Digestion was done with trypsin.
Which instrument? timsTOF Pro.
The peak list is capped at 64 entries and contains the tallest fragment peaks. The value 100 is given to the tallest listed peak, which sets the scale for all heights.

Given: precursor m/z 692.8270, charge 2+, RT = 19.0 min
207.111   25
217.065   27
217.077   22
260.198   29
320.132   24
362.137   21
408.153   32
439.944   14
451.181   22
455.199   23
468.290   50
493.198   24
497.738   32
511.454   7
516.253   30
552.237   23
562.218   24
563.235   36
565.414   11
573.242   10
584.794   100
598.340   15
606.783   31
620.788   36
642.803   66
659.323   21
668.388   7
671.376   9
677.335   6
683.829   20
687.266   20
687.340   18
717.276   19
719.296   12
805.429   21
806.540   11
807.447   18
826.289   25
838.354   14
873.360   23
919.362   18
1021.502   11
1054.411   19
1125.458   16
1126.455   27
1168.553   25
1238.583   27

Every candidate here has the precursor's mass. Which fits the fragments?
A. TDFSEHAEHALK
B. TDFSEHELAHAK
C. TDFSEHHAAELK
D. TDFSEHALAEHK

A, i.e. TDFSEHAEHALK. Per candidate, the matched b and y ions number 11 for A, 6 for B, 9 for C and 6 for D.

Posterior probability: 99%
Matched peaks:
ion	m/z
y2	260.198
y4	468.290
y7	805.429
y9	1021.502
y10	1168.553
y10(2+)	584.794
b4	451.181
b6	717.276
b9	1054.411
b10	1125.458
b10(2+)	563.235
b5-H2O	562.218
parent-H2O(2+)	683.829